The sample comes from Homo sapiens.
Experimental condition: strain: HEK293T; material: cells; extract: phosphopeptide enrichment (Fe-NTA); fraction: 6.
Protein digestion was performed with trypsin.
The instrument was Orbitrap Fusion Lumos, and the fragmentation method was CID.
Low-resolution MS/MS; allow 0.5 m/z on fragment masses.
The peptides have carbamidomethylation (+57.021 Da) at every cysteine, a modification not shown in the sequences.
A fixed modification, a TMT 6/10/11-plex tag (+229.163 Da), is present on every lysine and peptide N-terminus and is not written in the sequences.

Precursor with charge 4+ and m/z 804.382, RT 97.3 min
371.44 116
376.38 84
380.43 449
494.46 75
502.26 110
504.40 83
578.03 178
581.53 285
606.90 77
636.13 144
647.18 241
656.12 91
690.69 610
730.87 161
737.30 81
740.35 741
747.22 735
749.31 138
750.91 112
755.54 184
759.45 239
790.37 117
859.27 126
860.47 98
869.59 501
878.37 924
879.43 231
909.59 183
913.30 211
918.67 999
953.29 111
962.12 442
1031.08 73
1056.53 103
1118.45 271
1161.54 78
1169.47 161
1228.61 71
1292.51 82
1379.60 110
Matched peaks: y1 376.38; y2 504.40; y5 759.45; y5^2 380.43; y7^2 494.46; y12^2 740.35; y15^2 918.67; y16^2 962.12; y20^2 1169.47; b4 636.13; b5 749.31; b6 878.37; b9 1161.54; b10 1292.51; b11 1379.60; b18^2 1031.08; y8-98 1056.53; y10-98^2 606.90; y13-98^2 755.54; y15-18^2 909.59; b6 M+1 879.43
Call: GAFMLEPEGMSPMEPAGVS(ph)PMPGTQK, firm
Modifications: phosphorylation on S19 | Backbone bonds with an ion: 12 of 25 | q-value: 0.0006 | Protein match: Condensin-2 complex subunit H2 (NCAPH2, Q6IBW4) | Residues: 190-215 | Protein's organism: Homo sapiens | Measured neutral mass: 3213.499 Da